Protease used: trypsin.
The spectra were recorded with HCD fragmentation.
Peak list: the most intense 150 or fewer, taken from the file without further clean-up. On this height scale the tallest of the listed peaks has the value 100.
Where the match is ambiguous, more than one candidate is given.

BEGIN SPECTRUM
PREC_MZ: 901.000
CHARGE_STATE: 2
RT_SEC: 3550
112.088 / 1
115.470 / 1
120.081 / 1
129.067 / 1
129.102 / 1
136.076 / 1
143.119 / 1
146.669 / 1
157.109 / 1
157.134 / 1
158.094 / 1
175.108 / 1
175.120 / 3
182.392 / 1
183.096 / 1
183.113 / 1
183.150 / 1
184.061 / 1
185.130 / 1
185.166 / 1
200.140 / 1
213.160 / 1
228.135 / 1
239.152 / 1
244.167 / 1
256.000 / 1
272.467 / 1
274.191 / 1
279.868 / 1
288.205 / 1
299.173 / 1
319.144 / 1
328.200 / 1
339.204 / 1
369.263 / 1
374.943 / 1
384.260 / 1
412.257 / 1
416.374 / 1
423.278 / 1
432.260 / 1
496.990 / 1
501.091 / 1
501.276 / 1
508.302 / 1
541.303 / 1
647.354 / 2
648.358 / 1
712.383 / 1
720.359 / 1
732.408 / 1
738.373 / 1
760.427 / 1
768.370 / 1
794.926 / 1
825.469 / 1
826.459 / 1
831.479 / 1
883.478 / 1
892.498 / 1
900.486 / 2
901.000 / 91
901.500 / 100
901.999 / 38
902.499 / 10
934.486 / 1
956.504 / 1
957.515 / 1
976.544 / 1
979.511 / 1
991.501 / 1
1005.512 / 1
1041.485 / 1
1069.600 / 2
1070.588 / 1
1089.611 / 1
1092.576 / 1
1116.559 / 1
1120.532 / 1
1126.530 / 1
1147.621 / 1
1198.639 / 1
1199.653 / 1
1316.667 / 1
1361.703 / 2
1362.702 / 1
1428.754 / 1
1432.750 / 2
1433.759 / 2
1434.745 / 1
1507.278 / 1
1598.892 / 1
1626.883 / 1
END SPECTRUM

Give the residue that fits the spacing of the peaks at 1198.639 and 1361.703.
The residue mass of tyrosine (Y) is 163.063, which matches the gap of 163.064.

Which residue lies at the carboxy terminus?
R = arginine.

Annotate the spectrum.
901.500 → p^2 isotope
901.000 → p^2
901.999 → p^2 2nd isotope
902.499 → p^2 3rd isotope
175.120 → y1
1432.750 → y12
1069.600 → y9
647.354 → b11^2
1433.759 → y12 isotope
1361.703 → y11
892.498 → p-NH3^2
956.504 → y8
732.408 → b6
369.263 → b3
1626.883 → b14
185.166 → a2
712.383 → y6
1198.639 → y10
1362.702 → y11 isotope
120.081 → imm F
288.205 → y2
825.469 → y7
957.515 → y8 isotope
1089.611 → b9
1598.892 → a14
136.076 → imm Y
213.160 → b2
976.544 → b8
1199.653 → y10 isotope
794.926 → y13^2
328.200 → y3-NH3
423.278 → b4-NH3
158.094 → y1-NH3
157.109 → y1-H2O
112.088 → imm R-NH3

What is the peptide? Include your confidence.
LVRAYELMLGFYGIR
Est. probability: 99%
Other possibilities: nothing close

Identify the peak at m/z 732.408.
Ion: b6. m/z: 732.408. Corresponds to the first 6 residues (LVRAYE), charge 1+.

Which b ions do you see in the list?
b2, b3, b6, b8, b9, b11 and b14.

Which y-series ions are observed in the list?
y1, y2, y6, y7, y8, y9, y10, y11, y12 and y13.